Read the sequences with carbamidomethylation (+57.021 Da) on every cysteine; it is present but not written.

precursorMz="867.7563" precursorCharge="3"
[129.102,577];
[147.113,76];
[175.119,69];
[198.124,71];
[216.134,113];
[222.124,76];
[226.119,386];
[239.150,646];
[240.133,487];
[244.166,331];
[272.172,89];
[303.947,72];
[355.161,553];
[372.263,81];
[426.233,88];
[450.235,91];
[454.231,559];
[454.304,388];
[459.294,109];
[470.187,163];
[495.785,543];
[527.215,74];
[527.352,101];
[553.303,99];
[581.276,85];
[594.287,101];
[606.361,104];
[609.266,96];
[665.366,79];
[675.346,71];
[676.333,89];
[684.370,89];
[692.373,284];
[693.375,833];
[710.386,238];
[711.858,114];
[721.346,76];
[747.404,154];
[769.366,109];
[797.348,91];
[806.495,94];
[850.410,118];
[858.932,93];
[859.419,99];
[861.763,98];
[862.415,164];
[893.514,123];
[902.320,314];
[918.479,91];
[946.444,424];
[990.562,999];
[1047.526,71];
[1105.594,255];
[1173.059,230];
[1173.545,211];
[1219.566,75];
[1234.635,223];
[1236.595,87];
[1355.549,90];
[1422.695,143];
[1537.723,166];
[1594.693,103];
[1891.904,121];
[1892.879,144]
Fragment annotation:
129.10 y1-H2O
147.11 y1
198.12 internal-PQ-CO
216.13 internal-SK
226.12 internal-PQ
239.15 b2-H2O
240.13 b2-NH3
244.17 y2
355.16 internal-PQE
372.26 y3
450.24 internal-SFSK
454.23 internal-PQEV
459.29 y4
470.19 internal-PQEN[Deamidated]
495.79 y9++
527.22 internal-PQEN[Deamidated]G
553.30 y10++
581.28 b10-H2O++
594.29 b5-NH3
606.36 y5
692.37 b6-H2O
710.39 b6
711.86 y13++
769.37 y14++
797.35 b14-H2O++
861.76 p-H2O+++
893.51 y8
918.48 b8-NH3
946.44 y17++
990.56 y9
1047.53 b9-NH3
1105.59 y10
1173.06 y21++
1219.57 b11-NH3
1234.64 y11
1236.60 b11
1422.70 y13
1537.72 y14
1594.69 b14-NH3
1891.90 y17
Top candidate: QKPQEVPQEN[Deamidated]GMEDPSISFSKPK (very strong, 99%)
Modifications: deamidation on N10
Chemical formula: C112H177N29O40S
Measured neutral mass: 2600.247 Da
Order not shown by the fragments: Q1-K2, P3-V6, P7-E9, S16-S18

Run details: Taxonomy: Homo sapiens. The sample: run type: blank. The protease used was trypsin. Fragmentation by HCD; spectra measured on Q Exactive HF.